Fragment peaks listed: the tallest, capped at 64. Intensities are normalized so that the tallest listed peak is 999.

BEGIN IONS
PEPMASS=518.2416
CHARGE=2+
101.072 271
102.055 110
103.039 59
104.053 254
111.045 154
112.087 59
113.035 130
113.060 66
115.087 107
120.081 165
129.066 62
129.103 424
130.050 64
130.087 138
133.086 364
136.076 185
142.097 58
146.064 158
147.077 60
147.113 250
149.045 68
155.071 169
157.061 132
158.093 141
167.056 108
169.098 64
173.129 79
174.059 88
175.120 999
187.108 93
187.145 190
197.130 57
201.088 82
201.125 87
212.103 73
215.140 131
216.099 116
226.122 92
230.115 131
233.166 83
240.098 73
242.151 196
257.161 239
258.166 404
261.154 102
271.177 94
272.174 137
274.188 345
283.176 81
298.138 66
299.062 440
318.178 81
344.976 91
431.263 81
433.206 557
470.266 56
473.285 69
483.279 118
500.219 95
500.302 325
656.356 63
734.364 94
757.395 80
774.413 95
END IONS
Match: [+42.0106]-MQSTDLGNK (0.90)
Modifications: acetylation on the N-terminus
Matched intensity: 19%
Cleavages seen: 6 of 8
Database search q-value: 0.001
Protein match: TBC1 domain family member 31 (TBC1D31, Q96DN5)
Position in protein: 1-9
Protein's organism: Homo sapiens
Observed mass: 1034.469 Da
Fragment matches: 129.103 y1-18, 101.072 Imm-Q, 104.053 Imm-M, 147.113 y1, 146.064 a1, 130.087 y1-17, 261.154 y2, 734.364 y7, 174.059 b1, 431.263 y4, 318.178 y3

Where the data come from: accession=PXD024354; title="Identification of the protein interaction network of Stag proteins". Sample: Homo sapiens. The sample: strain: HCT116 RAD21-mAID-mClover OsTIR1; material: chromatin-bound protein immunoprecipitate. Digestion enzyme: trypsin. Data were collected on Q Exactive. Fragments with a clear isotope pattern were recalculated as singly charged ions.